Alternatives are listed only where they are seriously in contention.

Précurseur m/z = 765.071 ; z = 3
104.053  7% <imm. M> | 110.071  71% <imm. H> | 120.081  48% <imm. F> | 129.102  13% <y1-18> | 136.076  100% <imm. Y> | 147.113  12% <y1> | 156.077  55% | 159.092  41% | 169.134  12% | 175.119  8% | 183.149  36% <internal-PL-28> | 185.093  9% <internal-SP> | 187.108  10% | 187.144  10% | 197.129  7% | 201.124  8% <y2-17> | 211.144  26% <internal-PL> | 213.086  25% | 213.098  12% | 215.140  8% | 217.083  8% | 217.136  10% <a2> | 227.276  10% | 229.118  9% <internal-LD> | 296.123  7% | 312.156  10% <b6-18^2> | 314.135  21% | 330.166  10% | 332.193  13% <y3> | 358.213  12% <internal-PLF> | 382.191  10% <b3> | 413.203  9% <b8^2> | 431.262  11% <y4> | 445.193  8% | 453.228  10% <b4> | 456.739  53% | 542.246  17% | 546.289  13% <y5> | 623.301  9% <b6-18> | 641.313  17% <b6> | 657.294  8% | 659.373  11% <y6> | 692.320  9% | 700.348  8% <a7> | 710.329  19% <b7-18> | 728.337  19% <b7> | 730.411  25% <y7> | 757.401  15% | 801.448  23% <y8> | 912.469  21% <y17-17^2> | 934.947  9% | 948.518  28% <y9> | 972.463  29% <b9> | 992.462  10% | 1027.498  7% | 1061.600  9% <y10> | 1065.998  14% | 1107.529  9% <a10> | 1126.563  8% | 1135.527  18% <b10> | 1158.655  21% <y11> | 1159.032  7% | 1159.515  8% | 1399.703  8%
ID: MLHASTSPFYPLFAALDVNAK (0.90)
Molecular formula: C107H161N25O29S | Calculated mass: 2292.1613 Da | Intensity explained: 62% | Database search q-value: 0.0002 | Measured neutral mass: 2292.191 Da | Stretches of unproven order: M1-H3, S5-T6, N19-A20

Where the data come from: Cleaved with trypsin. Dissociation method: HCD.